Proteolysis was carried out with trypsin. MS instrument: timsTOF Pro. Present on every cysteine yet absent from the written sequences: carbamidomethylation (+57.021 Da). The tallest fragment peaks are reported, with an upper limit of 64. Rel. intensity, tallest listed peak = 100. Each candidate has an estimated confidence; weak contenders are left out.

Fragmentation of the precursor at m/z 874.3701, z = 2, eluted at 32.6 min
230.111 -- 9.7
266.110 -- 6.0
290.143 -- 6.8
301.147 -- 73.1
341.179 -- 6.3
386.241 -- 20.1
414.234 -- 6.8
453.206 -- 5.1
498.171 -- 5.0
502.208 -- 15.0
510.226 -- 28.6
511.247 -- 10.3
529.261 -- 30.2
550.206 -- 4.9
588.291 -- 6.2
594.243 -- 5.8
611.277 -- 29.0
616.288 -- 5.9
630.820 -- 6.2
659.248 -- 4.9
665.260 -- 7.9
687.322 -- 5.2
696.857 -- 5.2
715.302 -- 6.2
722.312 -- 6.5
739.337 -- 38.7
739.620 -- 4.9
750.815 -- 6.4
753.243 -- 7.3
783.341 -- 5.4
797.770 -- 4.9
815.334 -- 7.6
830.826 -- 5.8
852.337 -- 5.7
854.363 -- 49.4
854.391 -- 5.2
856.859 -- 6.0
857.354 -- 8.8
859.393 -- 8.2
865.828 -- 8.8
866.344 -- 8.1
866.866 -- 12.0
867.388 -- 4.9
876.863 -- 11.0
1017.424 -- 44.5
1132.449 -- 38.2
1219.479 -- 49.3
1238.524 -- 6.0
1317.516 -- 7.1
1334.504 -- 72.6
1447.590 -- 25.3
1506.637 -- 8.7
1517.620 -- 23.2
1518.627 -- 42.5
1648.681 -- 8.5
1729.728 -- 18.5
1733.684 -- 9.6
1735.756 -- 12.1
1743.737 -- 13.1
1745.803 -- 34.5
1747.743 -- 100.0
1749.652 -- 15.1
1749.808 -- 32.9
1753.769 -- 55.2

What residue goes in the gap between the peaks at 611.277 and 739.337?
Gap 128.060: glutamine (Q), residue mass 128.059.

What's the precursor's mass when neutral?
Multiplying (m/z − 1.00728) by 2 gives a neutral mass of 1746.726 Da.

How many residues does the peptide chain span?
15 residues in total.

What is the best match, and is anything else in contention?
* TQAIDSDYDQTGYDR	0.99

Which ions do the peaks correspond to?
b2	230.111
y2	290.143
b3	301.147
a4	386.241
b4	414.234
y3	453.206
y4	510.226
b5-H2O	511.247
b5	529.261
y5-NH3	594.243
y5	611.277
b6	616.288
y11-NH3^2	659.248
y12-H2O^2	715.302
y6-NH3	722.312
y6	739.337
y13-H2O^2	750.815
y14-NH3^2	815.334
y7	854.363
y8	1017.424
y9	1132.449
y10	1219.479
b11	1238.524
y11	1334.504
y12	1447.590
y13	1518.627
precursor	1747.743

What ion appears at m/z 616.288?
The peak at m/z 616.288 comes from b6, that is, the first 6 residues (TQAIDS), charge 1+.

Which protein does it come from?
Uncharacterized protein (A0A8C2CIG5, Cyprinus carpio), residues 126 to 140 (not unique: other genes encoding it, 1).